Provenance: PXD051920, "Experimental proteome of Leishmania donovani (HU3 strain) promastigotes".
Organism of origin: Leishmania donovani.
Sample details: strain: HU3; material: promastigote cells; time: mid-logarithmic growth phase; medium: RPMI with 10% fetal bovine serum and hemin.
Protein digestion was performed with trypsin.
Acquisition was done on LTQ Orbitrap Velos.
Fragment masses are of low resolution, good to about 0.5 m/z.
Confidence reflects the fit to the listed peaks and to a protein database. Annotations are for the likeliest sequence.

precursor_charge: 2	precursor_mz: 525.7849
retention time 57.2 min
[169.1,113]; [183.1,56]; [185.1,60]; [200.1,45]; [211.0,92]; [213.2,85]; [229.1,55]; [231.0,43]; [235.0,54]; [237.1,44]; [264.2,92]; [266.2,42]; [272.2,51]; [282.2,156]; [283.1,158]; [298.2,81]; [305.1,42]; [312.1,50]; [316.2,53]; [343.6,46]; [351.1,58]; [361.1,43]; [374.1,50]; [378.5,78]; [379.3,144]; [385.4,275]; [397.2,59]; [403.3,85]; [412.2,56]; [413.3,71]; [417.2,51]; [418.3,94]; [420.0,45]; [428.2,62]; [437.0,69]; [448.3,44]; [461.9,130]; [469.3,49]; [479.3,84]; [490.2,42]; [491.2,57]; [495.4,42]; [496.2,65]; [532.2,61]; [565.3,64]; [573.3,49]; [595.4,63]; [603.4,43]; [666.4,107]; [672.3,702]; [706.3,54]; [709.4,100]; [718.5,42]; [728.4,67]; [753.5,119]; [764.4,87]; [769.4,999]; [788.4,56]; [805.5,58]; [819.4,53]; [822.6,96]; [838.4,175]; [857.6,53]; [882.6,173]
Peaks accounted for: 403.3 is y3 +VER, 672.3 is y6 +PGD, 769.4 is y7 +P, 385.4 is y7^2, 882.6 is y8 +L, 169.1 is b2 +AP, 282.2 is b3 +L, 379.3 is b4 +P, 264.2 is b3-H2O, 361.1 is b4-H2O, 448.3 is a5
Candidate: APLPPGDVER - almost certain
Modified residues: none; Chemical formula: C46H75N13O15; Theoretical neutral mass: 1049.5506 Da; Precursor mass error: +4.5 ppm; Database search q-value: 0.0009; Measured neutral mass: 1049.555 Da; Residues the ladder does not order: A1-P2, P5-D7, V8-R10